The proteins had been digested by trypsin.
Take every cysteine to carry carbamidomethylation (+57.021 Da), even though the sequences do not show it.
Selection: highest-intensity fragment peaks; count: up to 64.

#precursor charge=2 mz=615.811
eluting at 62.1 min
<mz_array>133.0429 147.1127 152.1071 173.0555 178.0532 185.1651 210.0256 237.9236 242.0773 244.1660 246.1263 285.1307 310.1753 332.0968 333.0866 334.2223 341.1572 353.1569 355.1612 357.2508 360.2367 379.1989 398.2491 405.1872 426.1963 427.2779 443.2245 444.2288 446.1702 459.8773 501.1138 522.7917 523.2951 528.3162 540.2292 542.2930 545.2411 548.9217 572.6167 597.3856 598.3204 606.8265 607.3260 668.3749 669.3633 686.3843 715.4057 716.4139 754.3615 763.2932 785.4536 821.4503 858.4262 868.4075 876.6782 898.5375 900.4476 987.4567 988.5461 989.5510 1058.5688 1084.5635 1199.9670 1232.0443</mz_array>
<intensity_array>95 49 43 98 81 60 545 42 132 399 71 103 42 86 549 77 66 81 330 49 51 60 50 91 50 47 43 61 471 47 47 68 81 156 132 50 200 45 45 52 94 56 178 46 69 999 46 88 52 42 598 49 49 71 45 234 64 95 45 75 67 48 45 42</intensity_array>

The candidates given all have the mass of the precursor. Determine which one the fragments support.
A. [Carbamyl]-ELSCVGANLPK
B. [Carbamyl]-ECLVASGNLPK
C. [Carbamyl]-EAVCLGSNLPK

Candidate B: [Carbamyl]-ECLVASGNLPK. The counts of b and y ions that match are 6 for A, 13 for B and 6 for C.

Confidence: good
Assigned peaks: imm C(cam) 133.04, y1 147.11, b1 173.06, y2 244.17, b2 333.09, y3 357.25, internal CLVA 444.23, b3 446.17, y5 528.32, b4 545.24, y6-NH3 598.32, y7-H2O 668.37, y7-NH3 669.36, y7 686.38, y8 785.45, y9 898.54, b9 987.46, y10 1058.57